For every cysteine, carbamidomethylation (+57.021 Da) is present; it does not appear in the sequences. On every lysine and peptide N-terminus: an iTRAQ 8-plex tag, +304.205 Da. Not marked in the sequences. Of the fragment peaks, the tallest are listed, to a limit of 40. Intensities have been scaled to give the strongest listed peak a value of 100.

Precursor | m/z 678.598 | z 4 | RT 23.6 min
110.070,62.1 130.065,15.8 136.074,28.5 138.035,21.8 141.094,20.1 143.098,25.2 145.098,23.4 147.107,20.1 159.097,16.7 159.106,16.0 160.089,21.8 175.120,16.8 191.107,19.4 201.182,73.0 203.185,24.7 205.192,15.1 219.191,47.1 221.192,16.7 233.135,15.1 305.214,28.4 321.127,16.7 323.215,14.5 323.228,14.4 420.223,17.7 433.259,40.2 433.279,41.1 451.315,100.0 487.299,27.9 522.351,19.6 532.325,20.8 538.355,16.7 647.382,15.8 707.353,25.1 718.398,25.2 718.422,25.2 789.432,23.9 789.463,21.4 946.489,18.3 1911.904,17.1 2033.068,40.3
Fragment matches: immonium H 110.070; y1 451.315; y2 538.355; b4 718.398; b5 789.432
Sequence: QVADAMDVEMHAGLASEGGSK
Posterior probability: 0.90
Molecular formula: C99[13C]14H187N31[15N]2O39S2; Explained intensity: 21%; Backbone bonds with an ion: 4 of 20; Order taken from the database: Q1-D4, M6-G19

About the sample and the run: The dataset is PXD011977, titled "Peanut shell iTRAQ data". Organism of origin: Arachis hypogaea. Recorded for this sample: run type: fraction series; material: shell; extract: high-pH reversed-phase peptide fraction; itraq channels: mixed treatment conditions. Enzyme used for proteolysis: trypsin. The measurements were made on TripleTOF 5600.